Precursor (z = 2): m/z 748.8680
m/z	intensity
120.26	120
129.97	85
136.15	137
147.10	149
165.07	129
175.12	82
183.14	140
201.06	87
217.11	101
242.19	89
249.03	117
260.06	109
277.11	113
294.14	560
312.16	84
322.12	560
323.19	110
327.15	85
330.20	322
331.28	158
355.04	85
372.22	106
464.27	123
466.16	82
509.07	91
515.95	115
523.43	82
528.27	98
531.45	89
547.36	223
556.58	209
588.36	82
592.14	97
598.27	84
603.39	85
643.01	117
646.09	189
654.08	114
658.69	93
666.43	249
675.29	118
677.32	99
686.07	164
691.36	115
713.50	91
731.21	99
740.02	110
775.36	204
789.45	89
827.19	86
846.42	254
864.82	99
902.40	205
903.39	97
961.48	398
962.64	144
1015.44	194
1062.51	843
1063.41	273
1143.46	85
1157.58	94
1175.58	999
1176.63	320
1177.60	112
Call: FC[Propionamide]LTDAEVSELAK, high, 90%
Modified residues: propionamide on C2; Formula: C65H105N15O23S; Theoretical neutral mass: 1495.7228 Da; Precursor mass error: -0.9 ppm; Share of listed intensity explained: 49%; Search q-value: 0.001; Precursor neutral mass: 1495.721 Da
What each peak is:
147.10 → y1+
547.36 → y5+
775.36 → y7+
846.42 → y8+
961.48 → y9+
1062.51 → y10+
1175.58 → y11+
588.36 → y11++
675.29 → y12++
322.12 → b2+
201.06 → y2-NH3+
1157.58 → y11-H2O+
294.14 → a2+
740.02 → prec-H2O++
962.64 → y9+ iso1
1063.41 → y10+ iso1
1176.63 → y11+ iso1

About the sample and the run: Enzymatic digestion was performed using trypsin. Instrument and fragmentation method: Orbitrap Fusion, HCD. Fragment tolerance: 0.5 m/z.